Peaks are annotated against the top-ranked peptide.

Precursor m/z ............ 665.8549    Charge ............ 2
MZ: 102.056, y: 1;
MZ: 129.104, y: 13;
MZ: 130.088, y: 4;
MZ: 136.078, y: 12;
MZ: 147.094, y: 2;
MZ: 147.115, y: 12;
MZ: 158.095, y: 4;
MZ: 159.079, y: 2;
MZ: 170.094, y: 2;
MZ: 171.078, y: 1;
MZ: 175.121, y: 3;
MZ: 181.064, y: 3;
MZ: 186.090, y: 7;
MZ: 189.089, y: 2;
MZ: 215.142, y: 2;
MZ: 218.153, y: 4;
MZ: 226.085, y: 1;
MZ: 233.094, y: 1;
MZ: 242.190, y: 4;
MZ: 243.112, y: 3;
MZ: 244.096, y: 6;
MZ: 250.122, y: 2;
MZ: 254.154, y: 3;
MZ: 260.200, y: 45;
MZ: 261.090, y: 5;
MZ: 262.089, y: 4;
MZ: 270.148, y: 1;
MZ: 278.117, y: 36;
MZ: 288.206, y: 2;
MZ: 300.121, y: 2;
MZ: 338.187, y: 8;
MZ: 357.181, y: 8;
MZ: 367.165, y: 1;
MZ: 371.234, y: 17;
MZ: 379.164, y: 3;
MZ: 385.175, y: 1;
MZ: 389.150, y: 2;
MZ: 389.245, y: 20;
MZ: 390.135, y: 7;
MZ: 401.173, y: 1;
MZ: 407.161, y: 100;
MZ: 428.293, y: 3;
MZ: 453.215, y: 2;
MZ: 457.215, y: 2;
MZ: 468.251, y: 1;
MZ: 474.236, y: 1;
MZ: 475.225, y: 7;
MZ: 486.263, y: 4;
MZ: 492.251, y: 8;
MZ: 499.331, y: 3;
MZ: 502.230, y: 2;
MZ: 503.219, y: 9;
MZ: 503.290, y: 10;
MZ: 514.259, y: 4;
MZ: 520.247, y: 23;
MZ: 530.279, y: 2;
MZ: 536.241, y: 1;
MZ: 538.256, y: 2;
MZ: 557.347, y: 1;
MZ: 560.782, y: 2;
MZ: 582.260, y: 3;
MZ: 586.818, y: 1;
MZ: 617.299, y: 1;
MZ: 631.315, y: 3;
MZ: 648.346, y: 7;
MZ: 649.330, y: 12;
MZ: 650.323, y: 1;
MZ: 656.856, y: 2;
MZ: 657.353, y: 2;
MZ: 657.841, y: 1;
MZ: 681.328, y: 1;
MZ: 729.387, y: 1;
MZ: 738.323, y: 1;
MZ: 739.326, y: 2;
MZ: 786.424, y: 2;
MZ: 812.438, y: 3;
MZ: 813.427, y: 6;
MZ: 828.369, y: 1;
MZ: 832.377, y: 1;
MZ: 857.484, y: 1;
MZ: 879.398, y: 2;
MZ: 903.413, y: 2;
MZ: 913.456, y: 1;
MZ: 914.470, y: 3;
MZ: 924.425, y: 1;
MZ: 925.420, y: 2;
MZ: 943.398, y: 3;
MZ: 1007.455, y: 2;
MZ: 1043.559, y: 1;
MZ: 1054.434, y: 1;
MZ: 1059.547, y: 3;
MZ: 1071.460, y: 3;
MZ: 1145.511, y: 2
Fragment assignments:
y1-H2O 129.104
y1-NH3 130.088
y1 147.115
b2 159.079
y2 218.153
b3-H2O 254.154
y4 428.293
y5 499.331
y10++ 530.279
y11++ 586.818
parent-H2O++ 656.856
parent-H2O++ M+1 657.353
y7 729.387
b8 832.377
y8 857.484
b9 903.413
y10 1059.547
Proposed peptides:
- GTISDKDDAPLAK (confidence 0.90)
Modifications: none | Chemical formula: C56H95N15O22 | Theoretical neutral mass: 1329.6776 Da | Precursor mass error: +13.2 ppm | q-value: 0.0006 | Protein: Penicillin-binding transpeptidase domain-containing protein (BTBSAS_150067, A0A1D2KUQ2) | Protein positions: 171-183 | Taxon: Brochothrix thermosphacta | Neutral mass: 1329.695 Da
Apparently also in the isolation window: NM[+15.9949]QDM[+15.9949]VEDYR, 2+, precursor 666.77. Ions: y1 175.121, b2 262.089, y2 338.187, y3 453.215, y4 582.260, y5 681.328, y6 828.369, y7 943.398, y8 1071.460

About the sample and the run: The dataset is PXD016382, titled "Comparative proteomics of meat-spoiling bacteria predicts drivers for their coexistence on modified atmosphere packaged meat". Recorded for this sample: material: bacterial cells; medium: meat simulation medium; time: exponential growth phase. The sample was digested using trypsin. Instrument: Q Exactive HF-X; fragmentation: HCD.